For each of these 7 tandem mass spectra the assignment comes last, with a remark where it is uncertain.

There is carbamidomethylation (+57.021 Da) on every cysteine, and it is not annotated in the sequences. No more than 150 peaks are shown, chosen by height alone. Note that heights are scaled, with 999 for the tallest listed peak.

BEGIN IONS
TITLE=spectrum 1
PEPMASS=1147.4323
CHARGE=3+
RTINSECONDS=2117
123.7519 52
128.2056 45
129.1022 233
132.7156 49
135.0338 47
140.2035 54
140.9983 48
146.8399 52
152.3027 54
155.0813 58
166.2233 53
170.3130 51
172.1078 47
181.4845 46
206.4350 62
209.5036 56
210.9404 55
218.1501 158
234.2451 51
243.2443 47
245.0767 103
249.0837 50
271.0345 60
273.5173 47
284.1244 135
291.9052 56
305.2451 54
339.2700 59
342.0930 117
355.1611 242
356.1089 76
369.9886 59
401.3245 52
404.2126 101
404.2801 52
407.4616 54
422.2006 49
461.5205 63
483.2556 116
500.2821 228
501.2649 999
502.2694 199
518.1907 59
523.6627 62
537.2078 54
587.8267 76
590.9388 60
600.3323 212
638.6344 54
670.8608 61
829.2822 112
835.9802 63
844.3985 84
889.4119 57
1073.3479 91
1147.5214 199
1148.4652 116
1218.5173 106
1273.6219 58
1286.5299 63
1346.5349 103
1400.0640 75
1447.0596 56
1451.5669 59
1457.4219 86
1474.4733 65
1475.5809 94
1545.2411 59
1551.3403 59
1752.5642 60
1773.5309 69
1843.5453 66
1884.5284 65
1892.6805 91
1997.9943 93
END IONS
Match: EDDEDKDEDEEDEEDKEEDEEEDVPGQ(+0.98)AK
Probability correct: 0.90
Cleavages seen: 8 of 28; Measured neutral mass: 3439.275 Da
Explained peaks:
y1-H2O: 129.1022
y2: 218.1501
b2: 245.0767
int PGQ(+0.98): 284.1244
b3-H2O: 342.0930
int PGQ(+0.98)A: 355.1611
y4: 404.2126
y5: 501.2649
y5 M+1: 502.2694
y6: 600.3323
b7-H2O: 829.2822
y8: 844.3985
b9-H2O: 1073.3479
y12: 1346.5349
y13: 1475.5809

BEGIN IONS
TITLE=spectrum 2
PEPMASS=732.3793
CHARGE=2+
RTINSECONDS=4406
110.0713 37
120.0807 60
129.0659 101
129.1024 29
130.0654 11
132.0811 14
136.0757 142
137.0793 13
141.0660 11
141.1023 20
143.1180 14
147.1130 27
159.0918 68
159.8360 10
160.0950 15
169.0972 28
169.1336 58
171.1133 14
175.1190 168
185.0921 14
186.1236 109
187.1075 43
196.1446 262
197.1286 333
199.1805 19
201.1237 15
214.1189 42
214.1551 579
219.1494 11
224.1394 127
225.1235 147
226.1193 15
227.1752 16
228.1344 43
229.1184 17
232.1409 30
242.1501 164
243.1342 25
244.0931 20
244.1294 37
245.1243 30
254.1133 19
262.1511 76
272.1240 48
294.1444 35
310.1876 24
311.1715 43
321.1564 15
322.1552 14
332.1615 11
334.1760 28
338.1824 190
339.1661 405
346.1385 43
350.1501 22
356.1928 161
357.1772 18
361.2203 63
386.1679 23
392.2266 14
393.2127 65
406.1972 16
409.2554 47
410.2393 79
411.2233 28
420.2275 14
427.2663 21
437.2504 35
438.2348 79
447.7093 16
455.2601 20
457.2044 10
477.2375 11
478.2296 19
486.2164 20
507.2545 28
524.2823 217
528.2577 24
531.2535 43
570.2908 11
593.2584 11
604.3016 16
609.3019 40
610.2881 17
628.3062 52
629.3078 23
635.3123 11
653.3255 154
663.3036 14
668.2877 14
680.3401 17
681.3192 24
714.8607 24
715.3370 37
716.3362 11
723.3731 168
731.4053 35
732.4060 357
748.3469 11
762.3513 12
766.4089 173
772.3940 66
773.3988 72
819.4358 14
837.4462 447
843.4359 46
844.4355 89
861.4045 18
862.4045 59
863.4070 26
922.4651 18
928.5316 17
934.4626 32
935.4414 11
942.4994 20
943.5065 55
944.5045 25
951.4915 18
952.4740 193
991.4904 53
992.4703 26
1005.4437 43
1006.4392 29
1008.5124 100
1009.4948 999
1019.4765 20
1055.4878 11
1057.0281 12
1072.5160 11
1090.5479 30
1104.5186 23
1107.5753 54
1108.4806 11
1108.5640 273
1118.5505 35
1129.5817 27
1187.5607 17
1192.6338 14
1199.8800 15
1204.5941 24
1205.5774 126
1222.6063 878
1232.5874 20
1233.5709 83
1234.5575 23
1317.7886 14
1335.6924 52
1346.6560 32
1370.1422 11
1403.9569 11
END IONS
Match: QINVGN(+0.98)ALEYVSR
Probability correct: 0.99
Cleavages seen: 12 of 12; Measured neutral mass: 1462.744 Da
Explained peaks:
imm. Y: 136.0757
imm. Y M+1: 137.0793
int VS-H2O: 169.0972
y1: 175.1190
int NV-CO: 186.1236
int VS: 187.1075
int NV: 214.1189
a2: 214.1551
b2-H2O: 224.1394
b2-NH3: 225.1235
int IN: 228.1344
b2: 242.1501
int LE: 243.1342
int GN(+0.98)A: 244.0931
y2-NH3: 245.1243
y2: 262.1511
int VGN(+0.98): 272.1240
b3-H2O: 338.1824
b3-NH3: 339.1661
b3: 356.1928
int GN(+0.98)AL: 357.1772
y3: 361.2203
int NVGN(+0.98): 386.1679
int LEY: 406.1972
a4: 427.2663
b4-H2O: 437.2504
b4-NH3: 438.2348
b4: 455.2601
int ALEY: 477.2375
y4-NH3: 507.2545
y4: 524.2823
b6-H2O: 609.3019
b6-NH3: 610.2881
y5-H2O: 635.3123
y5: 653.3255
b7-H2O: 680.3401
b7-NH3: 681.3192
prec-H2O++: 723.3731
y6: 766.4089
y7-H2O: 819.4358
y7: 837.4462
b9-H2O: 922.4651
y8-H2O: 934.4626
y8-NH3: 935.4414
y8: 952.4740
y9-H2O: 991.4904
y9-NH3: 992.4703
y9: 1009.4948
y10-H2O: 1090.5479
y10: 1108.5640
y11-H2O: 1204.5941
y11-NH3: 1205.5774
y11: 1222.6063
y12: 1335.6924

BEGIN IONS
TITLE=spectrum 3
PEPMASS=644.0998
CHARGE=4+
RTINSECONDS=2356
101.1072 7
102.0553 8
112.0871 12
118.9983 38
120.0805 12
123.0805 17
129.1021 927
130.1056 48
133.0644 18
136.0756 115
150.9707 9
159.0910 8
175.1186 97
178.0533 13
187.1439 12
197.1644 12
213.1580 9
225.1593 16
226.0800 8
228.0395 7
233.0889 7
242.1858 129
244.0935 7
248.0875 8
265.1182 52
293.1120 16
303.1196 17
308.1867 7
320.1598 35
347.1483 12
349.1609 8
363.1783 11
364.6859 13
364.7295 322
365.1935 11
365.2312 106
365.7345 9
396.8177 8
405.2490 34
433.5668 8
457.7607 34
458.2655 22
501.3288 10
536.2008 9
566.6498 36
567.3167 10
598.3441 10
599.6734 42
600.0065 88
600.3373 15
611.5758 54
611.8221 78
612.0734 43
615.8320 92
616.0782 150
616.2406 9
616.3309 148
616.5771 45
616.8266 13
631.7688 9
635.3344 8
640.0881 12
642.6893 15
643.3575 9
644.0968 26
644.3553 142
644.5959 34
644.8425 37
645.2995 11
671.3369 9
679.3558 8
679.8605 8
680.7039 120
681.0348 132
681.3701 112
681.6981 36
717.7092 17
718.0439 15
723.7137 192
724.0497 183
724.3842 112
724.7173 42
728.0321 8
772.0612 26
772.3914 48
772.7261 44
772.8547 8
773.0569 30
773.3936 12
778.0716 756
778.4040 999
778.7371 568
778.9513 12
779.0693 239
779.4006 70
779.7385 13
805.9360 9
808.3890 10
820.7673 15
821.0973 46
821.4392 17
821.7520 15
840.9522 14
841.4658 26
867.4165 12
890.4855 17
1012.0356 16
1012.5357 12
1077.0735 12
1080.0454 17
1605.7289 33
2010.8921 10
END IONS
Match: LKYENEVALRQSVEADINGLRR
Probability correct: 0.90
Cleavages seen: 12 of 21; Measured neutral mass: 2572.370 Da
Explained peaks:
imm. K: 101.1072
imm. E: 102.0553
imm. R-NH3: 112.0871
imm. Y: 136.0756
y1: 175.1186
b2-NH3: 225.1593
int EN-H2O: 226.0800
b2: 242.1858
int EN: 244.0935
int YE-CO: 265.1182
int YE: 293.1120
y5++: 308.1867
y6++: 364.7295
y6++ M+1: 365.2312
y6++ M+2: 365.7345
b3: 405.2490
y8++: 457.7607
y8++ M+1: 458.2655
y4: 501.3288
int YENE: 536.2008
y15+++: 566.6498
y5-NH3: 598.3441
y16+++: 599.6734
y16+++ M+1: 600.0065
y16+++ M+2: 600.3373
y21++++: 615.8320
y21++++ M+1: 616.0782
y21++++ M+2: 616.3309
y21++++ M+3: 616.5771
prec++++: 644.0968
y12++: 679.3558
y12++ M+1: 679.8605
y18+++: 680.7039
y18+++ M+1: 681.0348
y18+++ M+2: 681.3701
y18+++ M+3: 681.6981
y19+++: 723.7137
y19+++ M+1: 724.0497
y19+++ M+2: 724.3842
y19+++ M+3: 724.7173
y20+++: 778.0716
y20+++ M+1: 778.4040
y20+++ M+2: 778.7371
y20+++ M+3: 779.0693
y21+++: 820.7673
y15-NH3++: 840.9522
y16-NH3++: 890.4855
y18-NH3++: 1012.0356
y18-NH3++ M+1: 1012.5357

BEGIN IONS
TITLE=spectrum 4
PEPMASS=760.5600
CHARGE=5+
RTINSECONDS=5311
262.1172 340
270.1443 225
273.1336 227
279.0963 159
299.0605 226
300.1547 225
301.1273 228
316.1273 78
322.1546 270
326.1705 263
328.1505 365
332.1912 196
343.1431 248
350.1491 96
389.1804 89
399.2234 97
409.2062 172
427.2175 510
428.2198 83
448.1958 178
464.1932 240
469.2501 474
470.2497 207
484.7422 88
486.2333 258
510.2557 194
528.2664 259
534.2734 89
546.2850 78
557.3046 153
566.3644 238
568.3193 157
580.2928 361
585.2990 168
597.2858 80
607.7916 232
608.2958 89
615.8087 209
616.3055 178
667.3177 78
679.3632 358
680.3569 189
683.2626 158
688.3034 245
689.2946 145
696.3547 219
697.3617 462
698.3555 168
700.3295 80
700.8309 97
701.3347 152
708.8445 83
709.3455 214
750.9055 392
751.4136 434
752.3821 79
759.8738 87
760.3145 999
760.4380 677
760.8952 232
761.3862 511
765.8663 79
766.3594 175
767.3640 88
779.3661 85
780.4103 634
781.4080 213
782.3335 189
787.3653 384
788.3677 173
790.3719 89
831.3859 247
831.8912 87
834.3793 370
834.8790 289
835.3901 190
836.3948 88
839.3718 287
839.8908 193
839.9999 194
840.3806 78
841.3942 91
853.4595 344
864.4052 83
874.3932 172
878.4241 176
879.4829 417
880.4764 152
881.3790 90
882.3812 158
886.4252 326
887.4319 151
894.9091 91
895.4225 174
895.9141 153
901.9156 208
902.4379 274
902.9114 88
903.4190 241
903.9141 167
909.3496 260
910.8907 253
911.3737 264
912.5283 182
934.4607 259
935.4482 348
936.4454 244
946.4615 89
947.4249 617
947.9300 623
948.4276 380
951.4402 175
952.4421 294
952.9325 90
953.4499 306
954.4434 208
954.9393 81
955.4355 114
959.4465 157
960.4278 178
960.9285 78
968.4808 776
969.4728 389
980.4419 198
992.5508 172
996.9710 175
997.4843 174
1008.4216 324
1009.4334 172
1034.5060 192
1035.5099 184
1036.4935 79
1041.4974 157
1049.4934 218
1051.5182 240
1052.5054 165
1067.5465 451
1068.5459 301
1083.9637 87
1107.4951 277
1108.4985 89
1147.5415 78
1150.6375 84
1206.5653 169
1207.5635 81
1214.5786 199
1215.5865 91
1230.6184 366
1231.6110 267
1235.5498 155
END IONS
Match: TPEVTCVVVDVSHEDPEVQFN(+0.98)WYVDGVEVHNAK
Probability correct: 0.85
Close rivals: TPEVTCVVVDVSHEDPEVQFNWYVDGVEVHNAK selected as M+1 (confidence 0.10)
Cleavages seen: 20 of 32; Measured neutral mass: 3797.764 Da
Explained peaks for the leading candidate:
a3: 300.1547
int PEV: 326.1705
b3: 328.1505
y3: 332.1912
a4: 399.2234
b4-H2O: 409.2062
b4: 427.2175
b4 M+1: 428.2198
y4: 469.2501
y4 M+1: 470.2497
y9++: 484.7422
b5-H2O: 510.2557
b5: 528.2664
y10++: 534.2734
y5: 568.3193
y11++: 615.8087
y11++ M+1: 616.3055
b6: 688.3034
y6: 697.3617
y12-NH3++: 700.3295
y12-NH3++ M+1: 700.8309
y12-NH3++ M+2: 701.3347
y12++: 708.8445
y13++: 766.3594
b7: 787.3653
b7 M+1: 788.3677
y14-NH3++: 831.3859
y14-NH3++ M+1: 831.8912
b15++: 834.3793
b15++ M+1: 834.8790
y14++: 839.8908
y8: 853.4595
b8: 886.4252
b8 M+1: 887.4319
y15-H2O++: 894.9091
y15-NH3++: 895.4225
b17++: 947.4249
b17++ M+1: 947.9300
b17++ M+2: 948.4276
y9-NH3: 951.4402
y16++: 953.4499
y9: 968.4808
b18++: 996.9710
y10: 1067.5465
y10 M+1: 1068.5459
y11: 1230.6184
y11 M+1: 1231.6110

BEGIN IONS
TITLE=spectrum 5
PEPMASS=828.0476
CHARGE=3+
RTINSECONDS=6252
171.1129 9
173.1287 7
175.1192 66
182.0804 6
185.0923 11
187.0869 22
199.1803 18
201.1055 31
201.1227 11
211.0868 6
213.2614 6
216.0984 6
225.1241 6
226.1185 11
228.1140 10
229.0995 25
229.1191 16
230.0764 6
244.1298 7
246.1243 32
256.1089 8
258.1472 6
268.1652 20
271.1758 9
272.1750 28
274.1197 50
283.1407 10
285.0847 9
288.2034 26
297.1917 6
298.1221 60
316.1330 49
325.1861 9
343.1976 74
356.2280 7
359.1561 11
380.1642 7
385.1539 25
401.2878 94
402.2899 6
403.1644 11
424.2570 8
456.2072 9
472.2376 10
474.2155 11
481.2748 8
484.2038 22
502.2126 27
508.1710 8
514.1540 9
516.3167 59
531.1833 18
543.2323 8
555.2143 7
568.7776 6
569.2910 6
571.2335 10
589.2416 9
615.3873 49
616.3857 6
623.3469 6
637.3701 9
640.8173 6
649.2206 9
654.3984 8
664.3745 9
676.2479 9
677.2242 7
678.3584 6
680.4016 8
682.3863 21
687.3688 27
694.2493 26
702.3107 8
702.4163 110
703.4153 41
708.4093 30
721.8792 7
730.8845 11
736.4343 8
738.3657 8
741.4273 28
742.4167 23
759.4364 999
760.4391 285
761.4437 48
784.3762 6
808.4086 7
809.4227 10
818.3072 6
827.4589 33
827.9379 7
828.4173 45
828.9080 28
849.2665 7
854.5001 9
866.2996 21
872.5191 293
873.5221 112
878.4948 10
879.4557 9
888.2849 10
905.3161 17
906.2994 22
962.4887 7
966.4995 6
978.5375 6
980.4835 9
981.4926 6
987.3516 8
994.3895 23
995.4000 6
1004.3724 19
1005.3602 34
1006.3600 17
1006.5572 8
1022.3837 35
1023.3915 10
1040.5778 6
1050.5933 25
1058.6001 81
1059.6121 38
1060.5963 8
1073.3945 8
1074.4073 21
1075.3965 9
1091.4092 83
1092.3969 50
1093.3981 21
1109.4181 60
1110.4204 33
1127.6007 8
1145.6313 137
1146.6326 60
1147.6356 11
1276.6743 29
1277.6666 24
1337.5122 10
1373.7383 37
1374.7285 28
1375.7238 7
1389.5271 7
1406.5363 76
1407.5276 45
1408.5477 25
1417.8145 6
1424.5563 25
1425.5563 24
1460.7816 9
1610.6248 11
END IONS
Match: WDNN(+0.98)YGDGVSPMSWIGSVDILR
Probability correct: 0.50
Close rivals: WDN(+0.98)NYGDGVSPMSWIGSVDILR (confidence 0.45)
Measured neutral mass: 2481.121 Da
Explained peaks for the leading candidate:
int IG: 171.1129
y1: 175.1192
int SP: 185.0923
int PM-CO: 201.1055
int DI-CO: 201.1227
int GVS-H2O: 226.1185
int PM: 229.0995
int DI: 229.1191
int DN: 230.0764
int GVS: 244.1298
int IGS: 258.1472
y2-NH3: 271.1758
a2: 274.1197
y2: 288.2034
int SPM-H2O: 298.1221
int SPM: 316.1330
y6-NH3++: 343.1976
int DGVS: 359.1561
y3: 401.2878
y3 M+1: 402.2899
int SPMS: 403.1644
int PMSW: 502.2126
int DNN(+0.98)Y: 508.1710
b4-NH3: 514.1540
y4: 516.3167
b4: 531.1833
y5: 615.3873
y5 M+1: 616.3857
b5-NH3: 677.2242
y12-H2O++: 678.3584
y12++: 687.3688
b5: 694.2493
y6: 702.4163
y6 M+1: 703.4153
y13-H2O++: 721.8792
y13++: 730.8845
y7-H2O: 741.4273
y7-NH3: 742.4167
y7: 759.4364
y7 M+1: 760.4391
y7 M+2: 761.4437
b7-NH3: 849.2665
b7: 866.2996
y8: 872.5191
y8 M+1: 873.5221
b8-H2O: 905.3161
b8-NH3: 906.2994
a9: 994.3895
a9 M+1: 995.4000
b9-H2O: 1004.3724
b9-NH3: 1005.3602
b9-NH3 M+1: 1006.3600
b9: 1022.3837
b9 M+1: 1023.3915
y9: 1058.6001
y9 M+1: 1059.6121
b10-H2O: 1091.4092
b10-NH3: 1092.3969
b10-NH3 M+1: 1093.3981
b10: 1109.4181
b10 M+1: 1110.4204
y10: 1145.6313
y10 M+1: 1146.6326
y10 M+2: 1147.6356
y11: 1276.6743
y11 M+1: 1277.6666
b12: 1337.5122
y12: 1373.7383
b13-H2O: 1406.5363
b13-H2O M+1: 1407.5276
b13: 1424.5563
b13 M+1: 1425.5563
b14: 1610.6248

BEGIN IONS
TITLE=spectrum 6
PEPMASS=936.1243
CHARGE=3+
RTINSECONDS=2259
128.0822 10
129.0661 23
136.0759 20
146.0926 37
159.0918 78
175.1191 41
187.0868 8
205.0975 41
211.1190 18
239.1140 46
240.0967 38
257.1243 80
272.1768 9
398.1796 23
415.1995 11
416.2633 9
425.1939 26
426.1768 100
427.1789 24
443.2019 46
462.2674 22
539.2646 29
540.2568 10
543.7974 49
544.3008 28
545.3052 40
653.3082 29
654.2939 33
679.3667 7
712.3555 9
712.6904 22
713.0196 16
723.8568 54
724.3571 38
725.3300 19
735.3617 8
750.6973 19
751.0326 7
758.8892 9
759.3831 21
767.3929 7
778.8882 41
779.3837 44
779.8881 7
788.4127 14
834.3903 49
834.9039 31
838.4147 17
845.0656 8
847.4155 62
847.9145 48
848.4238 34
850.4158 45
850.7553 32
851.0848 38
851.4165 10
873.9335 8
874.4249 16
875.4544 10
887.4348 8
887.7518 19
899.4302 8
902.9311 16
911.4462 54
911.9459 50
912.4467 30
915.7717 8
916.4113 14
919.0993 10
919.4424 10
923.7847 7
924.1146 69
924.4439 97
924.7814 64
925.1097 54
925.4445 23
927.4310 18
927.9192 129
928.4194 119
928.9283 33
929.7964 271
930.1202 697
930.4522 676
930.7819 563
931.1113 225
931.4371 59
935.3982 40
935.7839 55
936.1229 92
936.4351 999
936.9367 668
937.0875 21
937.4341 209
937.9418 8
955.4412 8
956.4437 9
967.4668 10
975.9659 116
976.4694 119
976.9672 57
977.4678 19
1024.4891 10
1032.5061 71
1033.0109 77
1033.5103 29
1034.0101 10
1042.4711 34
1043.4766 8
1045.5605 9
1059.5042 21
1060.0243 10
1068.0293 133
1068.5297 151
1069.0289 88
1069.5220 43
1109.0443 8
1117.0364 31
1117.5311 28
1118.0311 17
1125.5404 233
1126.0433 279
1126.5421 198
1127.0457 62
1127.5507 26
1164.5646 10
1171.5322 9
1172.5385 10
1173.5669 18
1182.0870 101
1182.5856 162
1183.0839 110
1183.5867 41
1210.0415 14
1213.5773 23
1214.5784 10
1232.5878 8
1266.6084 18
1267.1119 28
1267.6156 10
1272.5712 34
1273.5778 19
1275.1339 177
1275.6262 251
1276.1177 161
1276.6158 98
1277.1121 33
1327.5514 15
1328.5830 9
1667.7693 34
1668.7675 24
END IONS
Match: QQWIDAIEQHKTESGYGSESSLRR selected as M+1
Probability correct: 0.90
Cleavages seen: 10 of 23; Measured neutral mass: 2805.351 Da (M+1 peak)
Explained peaks:
imm. Y: 136.0759
imm. W: 159.0918
y1: 175.1191
b2-H2O: 239.1140
b2-NH3: 240.0967
b2: 257.1243
int WID: 415.1995
b3-H2O: 425.1939
b3-NH3: 426.1768
b3-NH3 M+1: 427.1789
b3: 443.2019
b4-NH3: 539.2646
b5-H2O: 653.3082
b5-NH3: 654.2939
b6-NH3: 725.3300
y14++: 778.8882
y14++ M+1: 779.3837
y14++ M+2: 779.8881
b7-NH3: 838.4147
y15++: 847.4155
y15++ M+1: 847.9145
y15++ M+2: 848.4238
y22+++: 850.4158
y22+++ M+1: 850.7553
y22+++ M+2: 851.0848
y22+++ M+3: 851.4165
y16-NH3++: 902.9311
y16++: 911.4462
y16++ M+1: 911.9459
y16++ M+2: 912.4467
prec-NH3+++: 930.1202
prec-NH3+++ M+1: 930.4522
prec-NH3+++ M+2: 930.7819
prec-NH3+++ M+3: 931.1113
prec+++: 935.7839
prec+++ M+1: 936.1229
y17++: 975.9659
y17++ M+1: 976.4694
y17++ M+2: 976.9672
y17++ M+3: 977.4678
y18++: 1032.5061
y18++ M+1: 1033.0109
y18++ M+2: 1033.5103
y18++ M+3: 1034.0101
y19-NH3++: 1059.5042
y19++: 1068.0293
y19++ M+1: 1068.5297
y19++ M+2: 1069.0289
y19++ M+3: 1069.5220
y20-NH3++: 1117.0364
y20-NH3++ M+1: 1117.5311
y20-NH3++ M+2: 1118.0311
y20++: 1125.5404
y20++ M+1: 1126.0433
y20++ M+2: 1126.5421
y20++ M+3: 1127.0457
b21-H2O++: 1172.5385
y21-NH3++: 1173.5669
y21++: 1182.0870
y21++ M+1: 1182.5856
y21++ M+2: 1183.0839
y21++ M+3: 1183.5867
y22-NH3++: 1266.6084
y22-NH3++ M+1: 1267.1119
y22-NH3++ M+2: 1267.6156
y22++: 1275.1339
y22++ M+1: 1275.6262
y22++ M+2: 1276.1177
y22++ M+3: 1276.6158

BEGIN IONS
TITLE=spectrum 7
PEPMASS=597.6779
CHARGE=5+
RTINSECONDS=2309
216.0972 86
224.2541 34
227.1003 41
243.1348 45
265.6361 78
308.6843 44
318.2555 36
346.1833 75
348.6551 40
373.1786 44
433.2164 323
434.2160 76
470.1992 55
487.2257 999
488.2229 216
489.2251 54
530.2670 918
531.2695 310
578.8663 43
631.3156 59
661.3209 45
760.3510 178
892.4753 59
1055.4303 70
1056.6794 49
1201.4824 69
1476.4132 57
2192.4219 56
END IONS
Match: SRENPEEDEDQRNPAKESLETPSNGR
Probability correct: 0.90
Cleavages seen: 7 of 25; Measured neutral mass: 2983.353 Da
Explained peaks:
int PE: 227.1003
int LE: 243.1348
y5++: 265.6361
y3: 346.1833
b6-NH3++: 348.6551
b3: 373.1786
y4: 433.2164
y4 M+1: 434.2160
b4-NH3: 470.1992
b4: 487.2257
y5: 530.2670
y5 M+1: 531.2695
y6: 631.3156
y7: 760.3510

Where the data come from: In terms of species, the sample is from Homo sapiens. Enzymatic digestion was performed using trypsin. Fragmented by HCD.